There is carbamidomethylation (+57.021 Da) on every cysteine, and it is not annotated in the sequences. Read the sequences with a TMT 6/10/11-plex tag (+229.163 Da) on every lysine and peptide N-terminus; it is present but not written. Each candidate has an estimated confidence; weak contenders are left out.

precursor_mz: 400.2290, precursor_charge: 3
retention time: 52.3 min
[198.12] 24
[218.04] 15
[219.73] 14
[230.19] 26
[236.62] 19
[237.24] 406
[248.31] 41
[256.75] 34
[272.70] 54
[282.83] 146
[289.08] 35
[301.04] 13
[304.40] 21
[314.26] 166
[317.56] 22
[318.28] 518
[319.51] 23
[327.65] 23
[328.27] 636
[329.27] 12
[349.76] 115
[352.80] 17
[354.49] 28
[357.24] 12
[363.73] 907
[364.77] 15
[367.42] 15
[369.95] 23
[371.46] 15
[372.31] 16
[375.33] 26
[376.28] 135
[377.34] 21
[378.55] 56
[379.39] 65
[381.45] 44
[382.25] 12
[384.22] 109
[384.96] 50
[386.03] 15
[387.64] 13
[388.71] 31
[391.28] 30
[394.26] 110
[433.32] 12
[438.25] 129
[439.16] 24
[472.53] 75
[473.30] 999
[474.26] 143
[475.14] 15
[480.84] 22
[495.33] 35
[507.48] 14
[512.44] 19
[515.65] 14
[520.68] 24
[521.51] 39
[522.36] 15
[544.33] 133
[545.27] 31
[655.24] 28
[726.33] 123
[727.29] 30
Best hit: AHGCAPK (0.99)
Mods: only the fixed ones
Molecular formula: C46[13C]8H89N13[15N]2O13S
Mass error: -3.5 ppm
Share of listed intensity explained: 65%
Backbone bonds with an ion: 5 of 6
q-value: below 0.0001
Protein: Ethanolamine kinase 2 (Etnk2, D3ZRW8)
Position in protein: 135-141
Protein's organism: Rattus norvegicus
Order taken from the database: A1-H2
Peak labels: 237.24 y2++, 272.70 y3++, 328.27 b4++, 363.73 b5++, 376.28 y1, 377.34 y1 M+1, 394.26 p-H2O+++, 438.25 b2, 439.16 b2 M+1, 473.30 y2, 474.26 y2 M+1, 495.33 b3, 544.33 y3, 545.27 y3 M+1, 655.24 b4, 726.33 b5, 727.29 b5 M+1

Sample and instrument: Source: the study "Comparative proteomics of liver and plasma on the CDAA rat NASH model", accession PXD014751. The sample under study is from Rattus norvegicus. Sample details: strain: Han Wistar (RjHan:WI); time: 12 weeks on diet; diet: CDAA and CSAA animals mixed in one TMT plex. The proteins underwent trypsin digestion. Instrument: Orbitrap Fusion Lumos, CID. Expect fragment mass errors of up to 0.5 m/z.